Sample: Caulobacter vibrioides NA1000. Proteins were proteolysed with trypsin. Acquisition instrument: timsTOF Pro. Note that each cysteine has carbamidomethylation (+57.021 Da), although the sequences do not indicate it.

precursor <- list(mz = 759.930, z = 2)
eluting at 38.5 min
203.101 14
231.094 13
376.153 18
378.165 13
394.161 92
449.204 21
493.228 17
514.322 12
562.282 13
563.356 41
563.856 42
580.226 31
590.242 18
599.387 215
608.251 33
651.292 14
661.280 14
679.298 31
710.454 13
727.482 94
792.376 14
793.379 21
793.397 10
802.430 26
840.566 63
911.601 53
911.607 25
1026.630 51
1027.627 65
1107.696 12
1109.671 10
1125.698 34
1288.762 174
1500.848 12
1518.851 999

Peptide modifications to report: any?
No, nothing to report.

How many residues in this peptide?
It has 13 residues.

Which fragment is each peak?
203.101 = a2; 231.094 = b2; 376.153 = b3-H2O; 378.165 = int. YVD; 394.161 = b3; 449.204 = int. YVDA; 493.228 = b4; 563.356 = y10^2; 563.856 = y10^2 M+1; 590.242 = b5-H2O; 599.387 = y5; 608.251 = b5; 661.280 = b6-H2O; 679.298 = b6; 710.454 = y6-NH3; 727.482 = y6; 792.376 = b7; 840.566 = y7; 911.601 = y8; 1026.630 = y9; 1027.627 = y9 M+1; 1107.696 = y10-H2O; 1125.698 = y10; 1288.762 = y11; 1518.851 = parent

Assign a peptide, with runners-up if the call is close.
TEYVDALKPLLTR 0.99

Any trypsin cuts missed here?
None.

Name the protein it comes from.
Uronate isomerase (uxaC, B8H5V4), residues 334 to 346.